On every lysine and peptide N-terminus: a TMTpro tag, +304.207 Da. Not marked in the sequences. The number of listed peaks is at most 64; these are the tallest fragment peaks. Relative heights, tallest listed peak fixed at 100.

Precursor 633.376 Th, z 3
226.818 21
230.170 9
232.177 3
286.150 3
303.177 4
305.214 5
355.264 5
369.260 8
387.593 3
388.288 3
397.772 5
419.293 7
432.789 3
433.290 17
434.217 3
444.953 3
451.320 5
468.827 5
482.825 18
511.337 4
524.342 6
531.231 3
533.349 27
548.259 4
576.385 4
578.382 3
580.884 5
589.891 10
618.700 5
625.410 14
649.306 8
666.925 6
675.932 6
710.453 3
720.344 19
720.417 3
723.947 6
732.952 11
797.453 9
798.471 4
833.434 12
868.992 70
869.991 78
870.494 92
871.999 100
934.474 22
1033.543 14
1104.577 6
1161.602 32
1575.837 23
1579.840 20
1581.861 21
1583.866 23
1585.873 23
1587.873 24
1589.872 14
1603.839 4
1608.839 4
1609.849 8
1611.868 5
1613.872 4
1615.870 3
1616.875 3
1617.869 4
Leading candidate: KGAVTIATNMAGR
Confidence in the match: 99%
Lower-ranked matches: none close
Mods: only the fixed ones | Formula: C69[13C]14H146N20[15N]4O23S | Species: Bdellovibrio bacteriovorus | Neutral mass: 1897.106 Da | Order taken from the database: A11-R13
Matched peaks: y3-NH3 286.150, y3 303.177, tag ion 305.214, b1^2 369.260, b2^2 397.772, b3^2 433.290, y4 434.217, b4^2 482.825, b5-H2O^2 524.342, y5-NH3 531.231, b5^2 533.349, y5 548.259, b6-H2O^2 580.884, b6^2 589.891, b7^2 625.410, y6 649.306, b8-H2O^2 666.925, b8^2 675.932, y7 720.344, b9-H2O^2 723.947, b9^2 732.952, b10^2 798.471, y8 833.434, y9 934.474, y10 1033.543, y11 1104.577, y12 1161.602

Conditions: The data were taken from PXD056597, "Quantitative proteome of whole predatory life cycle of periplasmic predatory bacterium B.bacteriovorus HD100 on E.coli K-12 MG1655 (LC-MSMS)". The sample under study is from Bdellovibrio bacteriovorus HD100. The sample: strain: HD100 and K-12 MG1655; material: cell pellet; genotype: wild type; medium: Ca/HEPES buffer. Proteins were digested with trypsin. The mass spectrometer was Orbitrap Fusion Lumos.